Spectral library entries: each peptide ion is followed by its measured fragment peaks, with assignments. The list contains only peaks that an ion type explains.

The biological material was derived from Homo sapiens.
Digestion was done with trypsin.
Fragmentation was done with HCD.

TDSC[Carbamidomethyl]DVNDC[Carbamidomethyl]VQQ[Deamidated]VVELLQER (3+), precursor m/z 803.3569
201.123 9 int(Q[Deamidated]V-CO)
217.082 6 b2
228.134 5 int(VQ)
229.118 11 int(Q[Deamidated]V)
258.108 20 int(QQ[Deamidated])
304.162 12 y2
328.186 4 int(Q[Deamidated]VV)
357.177 10 int(VQQ[Deamidated])
363.096 6 int(DSC[Carbamidomethyl])
390.108 5 int(NDC[Carbamidomethyl])
432.221 39 y3
462.165 4 int(SC[Carbamidomethyl]DV)
489.173 6 int(C[Carbamidomethyl]DVN)
545.305 50 y4
561.159 6 b5-H2O
579.172 12 b5
612.834 7 y10-H2O^2+
658.389 46 y5
660.230 14 b6-H2O
678.239 27 b6
769.420 8 y6-H2O
787.430 80 y6
792.281 7 b7
869.479 4 y7-NH3
886.499 100 y7
907.302 8 b8
985.567 39 y8
1050.309 4 b9-NH3
1067.339 13 b9
1096.596 4 y9-H2O
1114.610 33 y9
1148.394 4 b10-H2O
1149.388 6 b10-NH3
1166.406 11 b10
1225.646 8 y10-NH3
1242.671 21 y10
1406.494 5 b12-NH3
1423.509 14 b12
1522.579 5 b13
Estimated probability: 0.99

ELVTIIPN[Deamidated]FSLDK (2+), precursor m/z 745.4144
183.113 2 int(VT-H2O)
185.092 2 int(PN[Deamidated]-CO)
201.123 14 int(VT)
213.087 3 int(PN[Deamidated])
215.139 33 a2
225.123 7 b2-H2O
243.134 41 b2
314.207 5 a3
324.192 5 b3-H2O
326.170 3 int(IPN[Deamidated])
342.204 9 b3
348.192 6 int(FSL)
425.238 27 b4-H2O
443.249 7 b4
462.256 7 y4
538.323 15 b5-H2O
556.337 4 b5
560.270 3 int(PN[Deamidated]FSL)
609.323 12 y5
675.301 10 int(PN[Deamidated]FSLD)
724.354 5 y6
803.392 5 y7-H2O
821.403 100 y7
934.486 55 y8
1047.571 20 y9
1148.617 47 y10
1247.688 13 y11
Estimated probability: 0.99

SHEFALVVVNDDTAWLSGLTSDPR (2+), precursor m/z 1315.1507
110.073 1 imm H
175.119 7 y1
197.104 1 a2
225.099 13 b2
254.162 2 y2-H2O
255.145 2 y2-NH3
267.110 1 int(HE)
272.173 100 y2
336.130 2 b3-H2O
348.156 1 int(EFA)
354.142 16 b3
473.215 2 a4
474.231 2 y4
501.210 10 b4
544.252 3 a5
554.237 2 b5-H2O
572.248 25 b5
575.279 5 y5
657.339 5 a6
667.323 4 b6-H2O
685.333 35 b6
745.386 5 y7
756.406 6 a7
766.391 3 b7-H2O
784.401 40 b7
832.418 9 y8
855.479 2 a8
865.454 1 b8-H2O
883.469 25 b8
945.503 7 y9
982.538 11 b9
1096.581 2 b10
1131.584 5 y10
1202.618 2 y11
1211.607 2 b11
1303.665 5 y12
1306.648 4 p-NH3^2+
1326.641 2 b12
1418.699 5 y13
1498.721 3 b14
1533.726 3 y14
1647.769 12 y15
1746.839 14 y16
1797.894 2 b16
1845.906 15 y17
1884.921 1 b17
1944.970 7 y18
2058.039 3 y19
2059.047 4 y19 isotope
2129.100 2 y20
2358.137 4 b22
Estimated probability: 0.99

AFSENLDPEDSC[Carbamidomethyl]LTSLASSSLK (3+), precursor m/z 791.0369
191.118 13 a2
199.108 6 int(PE-CO)
201.124 8 int(SL)
219.113 12 b2
227.103 9 int(PE)
228.134 7 int(NL)
229.118 4 int(LD)
260.197 9 y2
331.125 7 int(SEN)
342.130 26 int(DPE)
347.229 10 y3
429.162 8 int(PEDS)
434.262 14 y4
435.189 8 b4
457.157 10 int(DPED)
521.294 35 y5
532.200 14 b5-NH3
549.232 7 b5
592.331 65 y6
644.307 8 b6-H2O
645.291 11 b6-NH3
662.314 24 b6
705.415 41 y7
759.330 9 b7-H2O
760.318 9 b7-NH3
777.341 48 b7
788.883 13 y15-H2O^2+
789.375 8 y15-NH3^2+
797.884 25 y15^2+
893.494 100 y9
1006.578 37 y10
1118.473 10 b10
1166.611 12 y11
1187.490 4 b11-H2O
1253.641 8 y12
1347.531 6 b12-H2O
1368.663 9 y13
Estimated probability: 0.99